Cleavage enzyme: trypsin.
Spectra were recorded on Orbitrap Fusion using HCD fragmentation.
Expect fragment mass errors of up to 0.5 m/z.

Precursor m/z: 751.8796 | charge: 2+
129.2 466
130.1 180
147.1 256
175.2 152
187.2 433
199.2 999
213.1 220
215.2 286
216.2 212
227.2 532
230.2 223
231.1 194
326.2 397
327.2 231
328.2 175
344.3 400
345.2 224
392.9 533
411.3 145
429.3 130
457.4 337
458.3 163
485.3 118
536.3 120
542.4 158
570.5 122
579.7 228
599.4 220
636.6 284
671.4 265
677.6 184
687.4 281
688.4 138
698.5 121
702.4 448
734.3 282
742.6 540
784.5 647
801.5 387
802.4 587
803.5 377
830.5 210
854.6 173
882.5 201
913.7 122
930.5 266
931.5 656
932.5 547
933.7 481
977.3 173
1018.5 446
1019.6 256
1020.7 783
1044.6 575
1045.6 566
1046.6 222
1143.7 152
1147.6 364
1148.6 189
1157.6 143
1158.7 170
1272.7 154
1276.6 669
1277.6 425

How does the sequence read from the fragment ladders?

Precursor m/z 751.8796, charge 2+, neutral mass 1501.745 Da.

Reading the y ions from the C-terminus, with water plus a proton (19.018) as the start:
y1 147.1: +128.1 = K/Q
y(n) 542.4: +395.3 = a gap, left open
y(n) 599.4: +57.0 = G
y(n) 702.4: +103.0 = C
y(n) 830.5: +128.1 = K/Q
y(n) 931.5: +101.0 = T
y(n) 1018.5: +87.0 = S
y(n) 1147.6: +129.1 = E
y(n) 1276.6: +129.0 = E
Gap between the last y ion and the whole peptide (MH+): 226.2 = a mass that would fit E + P, or L/I + L/I

b series, N-terminal residue first, counted from a proton (1.007):
b2 227.2: +226.2 = a mass that would fit E + P, or L/I + L/I
b4 485.3: +258.1 = tentatively E + E
b(n) 801.5: +316.2 = a gap, left open

Together the steps give <226.2>EEST(K/Q)CG<395.3>(K/Q), with each open stretch written as its mass.

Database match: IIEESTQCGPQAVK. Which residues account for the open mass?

226.2: II, 226.168 by calculation
395.3: PQAV, 395.217 by calculation
The whole peptide comes to 1501.745 Da, against 1501.745 measured.

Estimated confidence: 99%
Assignments:
129.2,y1-H2O
147.1,y1
199.2,a2
227.2,b2
485.3,b4
542.4,y5
599.4,y6
702.4,y7
742.6,parent-H2O^2
801.5,b7
830.5,y8
931.5,y9
1018.5,y10
1019.6,y10 13C
1147.6,y11
1148.6,y11 13C
1276.6,y12
1277.6,y12 13C